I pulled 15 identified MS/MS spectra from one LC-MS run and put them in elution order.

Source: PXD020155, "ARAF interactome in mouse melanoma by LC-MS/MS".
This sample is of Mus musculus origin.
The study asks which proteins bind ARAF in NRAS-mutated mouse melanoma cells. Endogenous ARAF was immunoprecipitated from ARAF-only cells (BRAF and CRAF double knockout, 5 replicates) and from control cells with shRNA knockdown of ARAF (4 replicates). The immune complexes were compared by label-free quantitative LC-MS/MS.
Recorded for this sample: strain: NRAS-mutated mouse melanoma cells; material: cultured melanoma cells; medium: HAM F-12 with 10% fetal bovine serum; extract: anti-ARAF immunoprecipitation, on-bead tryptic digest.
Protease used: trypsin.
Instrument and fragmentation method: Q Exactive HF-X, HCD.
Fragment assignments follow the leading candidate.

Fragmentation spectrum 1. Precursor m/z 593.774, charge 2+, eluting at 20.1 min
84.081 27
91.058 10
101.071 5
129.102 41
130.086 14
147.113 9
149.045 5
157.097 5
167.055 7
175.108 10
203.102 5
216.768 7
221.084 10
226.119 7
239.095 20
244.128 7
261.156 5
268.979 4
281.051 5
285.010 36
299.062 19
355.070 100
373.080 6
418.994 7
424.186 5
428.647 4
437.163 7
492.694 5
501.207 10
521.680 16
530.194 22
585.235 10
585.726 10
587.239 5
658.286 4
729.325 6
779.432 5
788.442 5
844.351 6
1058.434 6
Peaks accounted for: 84.081 immonium K-NH3, 129.102 y1-H2O, 130.086 y1-NH3, 147.113 y1, 226.119 b2-H2O, 244.128 b2, 261.156 y2, 729.325 y6, 844.351 y7
Best match: KDVDSAYM[+15.9949]NK
Posterior probability: 90%

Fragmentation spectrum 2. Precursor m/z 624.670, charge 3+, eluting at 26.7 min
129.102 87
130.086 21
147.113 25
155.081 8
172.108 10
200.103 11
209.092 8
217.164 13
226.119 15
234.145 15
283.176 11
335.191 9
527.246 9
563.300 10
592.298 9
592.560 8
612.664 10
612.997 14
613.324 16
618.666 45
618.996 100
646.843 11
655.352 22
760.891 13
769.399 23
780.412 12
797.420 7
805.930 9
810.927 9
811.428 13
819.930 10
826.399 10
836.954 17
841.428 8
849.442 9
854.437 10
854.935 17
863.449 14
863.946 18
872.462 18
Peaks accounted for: 129.102 y1-H2O, 130.086 y1-NH3, 147.113 y1, 172.108 a2, 200.103 b2, 234.145 y2, 335.191 y3, 563.300 y5, 618.666 precursor-H2O^3+, 618.996 precursor-NH3^3+, 646.843 b12-NH3^2+, 655.352 b12^2+, 760.891 b14-NH3^2+, 769.399 b14^2+, 780.412 y14^2+, 810.927 b15-H2O^2+, 811.428 b15-H2O^2+ 13C, 819.930 b15^2+, 836.954 y15^2+, 854.437 b16-H2O^2+, 854.935 b16-NH3^2+, 863.449 b16^2+, 863.946 b16^2+ 13C, 872.462 y16^2+
Best match: QAILAAQRRGEDVETSK
Posterior probability: 90%

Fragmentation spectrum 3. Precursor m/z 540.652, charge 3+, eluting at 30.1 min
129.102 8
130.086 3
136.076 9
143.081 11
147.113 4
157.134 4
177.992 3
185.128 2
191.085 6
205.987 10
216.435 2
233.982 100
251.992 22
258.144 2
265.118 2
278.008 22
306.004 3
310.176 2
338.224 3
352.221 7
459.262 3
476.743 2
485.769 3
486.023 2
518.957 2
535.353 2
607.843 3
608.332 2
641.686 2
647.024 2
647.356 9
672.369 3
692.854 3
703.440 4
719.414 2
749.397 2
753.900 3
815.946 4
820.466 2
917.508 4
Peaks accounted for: 129.102 y1-H2O, 130.086 y1-NH3, 147.113 y1, 258.144 y2-NH3, 352.221 b6^2+, 459.262 y8^2+, 485.769 y9-H2O^2+, 535.353 b4, 607.843 b11-H2O^2+, 608.332 b11-NH3^2+, 703.440 b6, 719.414 y6, 820.466 y7, 917.508 y8
Best match: KLRHPAPTMLSIQK
Posterior probability: 90%

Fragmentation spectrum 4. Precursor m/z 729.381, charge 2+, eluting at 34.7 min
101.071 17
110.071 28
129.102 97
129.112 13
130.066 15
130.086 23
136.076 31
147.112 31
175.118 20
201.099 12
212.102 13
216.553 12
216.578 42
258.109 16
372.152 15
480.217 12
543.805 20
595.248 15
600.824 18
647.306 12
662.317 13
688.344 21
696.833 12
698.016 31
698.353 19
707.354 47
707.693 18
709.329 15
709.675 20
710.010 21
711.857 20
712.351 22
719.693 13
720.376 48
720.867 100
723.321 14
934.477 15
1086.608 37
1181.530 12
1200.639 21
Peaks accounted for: 101.071 a1, 129.102 y1-H2O, 129.112 immonium R, 130.086 y1-NH3, 147.112 y1, 258.109 b2, 372.152 b3, 543.805 y9^2+, 600.824 y10^2+, 720.376 precursor-H2O^2+, 720.867 precursor-NH3^2+, 1086.608 y9, 1181.530 b10-NH3, 1200.639 y10
Best match: QENPNMRLSQLK
Posterior probability: 90%

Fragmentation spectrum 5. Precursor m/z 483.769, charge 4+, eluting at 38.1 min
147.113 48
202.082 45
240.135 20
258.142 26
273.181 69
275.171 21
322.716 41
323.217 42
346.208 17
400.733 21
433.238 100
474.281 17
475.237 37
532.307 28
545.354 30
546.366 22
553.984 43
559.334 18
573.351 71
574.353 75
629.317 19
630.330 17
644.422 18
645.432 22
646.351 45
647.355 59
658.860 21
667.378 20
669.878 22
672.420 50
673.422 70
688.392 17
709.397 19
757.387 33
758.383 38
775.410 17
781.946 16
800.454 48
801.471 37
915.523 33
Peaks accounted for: 147.113 y1, 202.082 b2, 400.733 y7^2+, 474.281 y12^3+, 553.984 y15^3+, 781.946 y14^2+, 800.454 y7
Best match: SNAPAAHLEIKPDELAKK
Posterior probability: 90%
Likely co-fragmented peptide: IGRFVVQNVSAQK [z=3] - 275.171 y2, 346.208 y3, 433.238 y4, 532.307 y5, 573.351 b5, 646.351 y6, 672.420 b6

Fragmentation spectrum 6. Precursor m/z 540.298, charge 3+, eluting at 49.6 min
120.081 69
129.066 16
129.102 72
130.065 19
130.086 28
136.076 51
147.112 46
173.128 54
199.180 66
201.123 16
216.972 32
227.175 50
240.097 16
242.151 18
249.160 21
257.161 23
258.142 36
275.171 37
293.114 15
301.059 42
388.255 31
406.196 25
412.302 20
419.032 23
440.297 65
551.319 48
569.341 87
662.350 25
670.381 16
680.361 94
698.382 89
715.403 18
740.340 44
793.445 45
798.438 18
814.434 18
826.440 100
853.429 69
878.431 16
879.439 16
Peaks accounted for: 129.102 y1-H2O, 130.086 y1-NH3, 136.076 immonium Y, 147.112 y1, 242.151 internal-QI, 257.161 y2-H2O, 258.142 y2-NH3, 275.171 y2, 293.114 internal-EY, 388.255 y3, 406.196 internal-IEY, 412.302 a4, 440.297 b4, 551.319 y4, 569.341 b5, 662.350 y5-H2O, 680.361 y5, 698.382 b6, 793.445 y6, 826.440 b7
Best match: IRAVEEQIEYLQK
Posterior probability: 99%

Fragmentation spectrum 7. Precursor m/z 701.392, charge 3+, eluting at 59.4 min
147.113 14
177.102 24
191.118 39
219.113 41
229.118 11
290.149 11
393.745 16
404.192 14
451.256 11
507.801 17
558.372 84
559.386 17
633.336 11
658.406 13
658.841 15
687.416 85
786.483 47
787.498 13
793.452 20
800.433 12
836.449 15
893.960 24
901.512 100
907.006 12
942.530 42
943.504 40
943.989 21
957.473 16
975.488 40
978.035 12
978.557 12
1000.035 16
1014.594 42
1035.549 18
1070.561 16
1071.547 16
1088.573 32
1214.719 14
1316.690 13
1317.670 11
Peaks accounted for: 147.113 y1, 191.118 a2, 219.113 b2, 229.118 internal-ID, 290.149 b3, 393.745 y7^2+, 404.192 b4, 451.256 y8^2+, 507.801 y9^2+, 558.372 y5, 658.841 b12^2+, 687.416 y6, 786.483 y7, 793.452 y14^2+, 901.512 y8, 907.006 y16^2+, 942.530 y17^2+, 957.473 b9-H2O, 975.488 b9, 1014.594 y9, 1070.561 b10-H2O, 1071.547 b10-NH3, 1088.573 b10, 1214.719 y11, 1316.690 b12
Best match: FAANINKESIIDVEGVVRK
Posterior probability: 99%

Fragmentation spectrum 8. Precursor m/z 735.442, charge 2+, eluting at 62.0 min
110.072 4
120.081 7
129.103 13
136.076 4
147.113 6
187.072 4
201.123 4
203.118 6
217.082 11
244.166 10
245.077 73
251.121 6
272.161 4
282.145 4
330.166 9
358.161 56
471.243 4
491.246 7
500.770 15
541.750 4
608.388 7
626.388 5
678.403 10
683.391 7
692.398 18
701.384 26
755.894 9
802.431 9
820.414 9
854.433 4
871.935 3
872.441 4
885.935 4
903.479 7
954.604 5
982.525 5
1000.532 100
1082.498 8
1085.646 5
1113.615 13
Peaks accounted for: 129.103 y1-H2O, 147.113 y1, 244.166 y2, 272.161 b3, 626.388 y6, 954.604 y9, 1085.646 y10
Best match: LASIMSKLPLATPK
Posterior probability: 90%

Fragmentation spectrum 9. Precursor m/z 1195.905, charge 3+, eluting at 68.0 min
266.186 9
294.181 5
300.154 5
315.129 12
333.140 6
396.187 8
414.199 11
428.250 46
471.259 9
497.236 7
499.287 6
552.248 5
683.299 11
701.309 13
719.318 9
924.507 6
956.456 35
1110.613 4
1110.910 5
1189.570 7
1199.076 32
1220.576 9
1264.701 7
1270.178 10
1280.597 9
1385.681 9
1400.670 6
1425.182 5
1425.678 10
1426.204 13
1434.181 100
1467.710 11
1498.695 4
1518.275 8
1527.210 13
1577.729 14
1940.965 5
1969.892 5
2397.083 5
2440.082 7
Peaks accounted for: 315.129 b4-H2O, 333.140 b4, 414.199 b5-H2O, 428.250 y4, 471.259 internal-PPLY, 499.287 y5, 701.309 b8-H2O, 719.318 b8, 1189.570 b12, 1199.076 y25^2+, 1280.597 y26^2+, 1385.681 y28^2+, 1425.182 y29-H2O^2+, 1425.678 y29-NH3^2+, 1434.181 y29^2+, 1467.710 y15, 1498.695 y30^2+, 1527.210 y31^2+, 1577.729 y32^2+
Best match: SSASVTGEPPLYPTGSDSSRAAPGSGTSTFSFAPPSK
Posterior probability: 90%

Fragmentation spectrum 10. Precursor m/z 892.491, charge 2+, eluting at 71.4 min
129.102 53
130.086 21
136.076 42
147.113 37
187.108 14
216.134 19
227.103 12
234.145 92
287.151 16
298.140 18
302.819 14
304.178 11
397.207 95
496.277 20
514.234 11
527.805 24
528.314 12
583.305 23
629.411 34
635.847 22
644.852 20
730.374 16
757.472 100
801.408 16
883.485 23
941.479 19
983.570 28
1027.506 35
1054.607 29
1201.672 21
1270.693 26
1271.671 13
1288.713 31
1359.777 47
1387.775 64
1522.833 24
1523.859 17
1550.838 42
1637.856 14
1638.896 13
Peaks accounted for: 129.102 y1-H2O, 130.086 y1-NH3, 136.076 immonium Y, 147.113 y1, 187.108 internal-SV, 216.134 y2-H2O, 227.103 internal-PE, 234.145 y2, 287.151 b2-NH3, 298.140 internal-PEA, 304.178 b2, 397.207 y3, 496.277 y4, 527.805 b9^2+, 583.305 y5, 629.411 b5, 635.847 b11-H2O^2+, 644.852 b11^2+, 730.374 y6, 757.472 b6, 801.408 y7, 883.485 precursor-H2O^2+, 983.570 b8, 1027.506 y9, 1054.607 b9, 1201.672 b10, 1270.693 b11-H2O, 1271.671 b11-NH3, 1288.713 b11, 1359.777 a12, 1387.775 b12, 1522.833 a13, 1550.838 b13, 1637.856 b14
Best match: FRVLIQPEAFSVYSK
Posterior probability: 99%

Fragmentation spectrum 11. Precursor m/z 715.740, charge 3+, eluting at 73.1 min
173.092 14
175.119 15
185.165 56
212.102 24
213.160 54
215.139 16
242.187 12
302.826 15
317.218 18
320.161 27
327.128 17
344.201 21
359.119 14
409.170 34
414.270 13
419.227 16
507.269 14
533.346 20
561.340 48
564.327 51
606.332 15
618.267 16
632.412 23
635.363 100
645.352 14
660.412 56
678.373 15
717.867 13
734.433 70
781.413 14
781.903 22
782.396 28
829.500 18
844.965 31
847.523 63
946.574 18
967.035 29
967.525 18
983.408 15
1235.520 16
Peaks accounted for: 185.165 a2, 213.160 b2, 317.218 y3, 344.201 b3, 844.965 y15^2+, 967.035 y17^2+
Best match: LVMLKEMDKDLNSVVIAVK
Posterior probability: 90%

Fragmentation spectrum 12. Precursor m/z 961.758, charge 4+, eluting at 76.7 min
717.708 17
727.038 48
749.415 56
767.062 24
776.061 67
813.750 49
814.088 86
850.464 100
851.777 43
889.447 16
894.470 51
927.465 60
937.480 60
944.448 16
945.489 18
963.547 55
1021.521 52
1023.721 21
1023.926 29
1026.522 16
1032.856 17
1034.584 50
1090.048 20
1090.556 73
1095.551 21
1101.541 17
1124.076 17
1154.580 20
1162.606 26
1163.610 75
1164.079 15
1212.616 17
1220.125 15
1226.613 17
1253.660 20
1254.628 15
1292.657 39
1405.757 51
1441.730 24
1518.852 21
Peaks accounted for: 727.038 b20^3+, 749.415 y7, 776.061 b21^3+, 813.750 b22^3+, 814.088 b22^3+ 13C, 850.464 y8, 894.470 b24^3+, 937.480 b25^3+, 963.547 y9, 1021.521 b19^2+, 1034.584 y10, 1090.048 b20^2+, 1154.580 b21-H2O^2+, 1163.610 y11, 1220.125 b22^2+, 1292.657 y12, 1405.757 y13, 1518.852 y14
Best match: DGSVAIASKPREVREFNGQHFILEEAITGDFALVK
Posterior probability: 90%

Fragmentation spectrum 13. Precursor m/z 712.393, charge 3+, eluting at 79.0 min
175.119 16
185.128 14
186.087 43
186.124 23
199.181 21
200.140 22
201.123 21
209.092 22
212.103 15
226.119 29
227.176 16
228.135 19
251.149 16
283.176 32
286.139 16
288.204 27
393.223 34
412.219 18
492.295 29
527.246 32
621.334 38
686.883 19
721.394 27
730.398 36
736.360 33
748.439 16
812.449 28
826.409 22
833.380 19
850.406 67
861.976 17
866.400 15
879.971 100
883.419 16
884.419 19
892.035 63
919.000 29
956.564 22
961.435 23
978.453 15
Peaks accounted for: 186.087 b2, 200.140 y2-H2O, 201.123 y2-NH3, 812.449 y14^2+, 826.409 b8, 861.976 y15^2+, 919.000 y16^2+
Best match: ANINVENAFFTLARDIKAK
Posterior probability: 90%
Likely co-fragmented peptide: IASDGLKGRVFEVSLADLQNDEVAFR [z=4] - 175.119 y1, 185.128 b2, 393.223 y3, 492.295 y4, 621.334 y5, 736.360 y6, 850.406 y7

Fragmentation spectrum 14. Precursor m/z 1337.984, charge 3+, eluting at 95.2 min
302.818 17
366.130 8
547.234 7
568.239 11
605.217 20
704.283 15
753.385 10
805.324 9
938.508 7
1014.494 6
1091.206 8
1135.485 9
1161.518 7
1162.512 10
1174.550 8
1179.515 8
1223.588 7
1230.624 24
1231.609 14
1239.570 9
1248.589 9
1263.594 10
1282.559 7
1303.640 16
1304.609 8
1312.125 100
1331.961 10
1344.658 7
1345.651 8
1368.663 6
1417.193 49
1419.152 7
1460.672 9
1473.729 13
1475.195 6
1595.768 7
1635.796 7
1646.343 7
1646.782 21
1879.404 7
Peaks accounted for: 605.217 b5-NH3, 704.283 b6-NH3, 753.385 y12^2+, 805.324 b7-NH3, 1179.515 b10, 1223.588 y31^3+, 1263.594 y21^2+, 1312.125 y22^2+, 1331.961 precursor-H2O^3+, 1368.663 y23^2+, 1417.193 y24^2+, 1473.729 y25^2+, 1475.195 b26^2+, 1595.768 y27^2+
Best match: QQSYDVTDELPLPPGWEMTFTATGQRYFLNHIEK
Posterior probability: 90%

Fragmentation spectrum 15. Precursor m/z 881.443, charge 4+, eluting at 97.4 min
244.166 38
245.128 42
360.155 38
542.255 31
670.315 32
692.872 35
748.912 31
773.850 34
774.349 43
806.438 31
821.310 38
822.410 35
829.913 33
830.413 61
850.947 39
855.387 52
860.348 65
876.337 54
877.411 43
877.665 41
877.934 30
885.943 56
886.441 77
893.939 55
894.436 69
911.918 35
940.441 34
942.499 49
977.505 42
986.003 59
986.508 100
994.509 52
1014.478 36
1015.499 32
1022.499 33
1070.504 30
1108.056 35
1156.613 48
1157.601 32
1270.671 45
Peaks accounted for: 748.912 y13^2+, 773.850 b14^2+, 774.349 b14^2+ 13C, 850.947 y15^2+, 855.387 b15^2+, 911.918 b16^2+, 940.441 b17^2+, 986.508 y8, 1070.504 b19^2+, 1156.613 y10, 1270.671 y11
Best match: SSLSEKGRQEDAEEYLGFILNGLHEEMLSLK
Posterior probability: 90%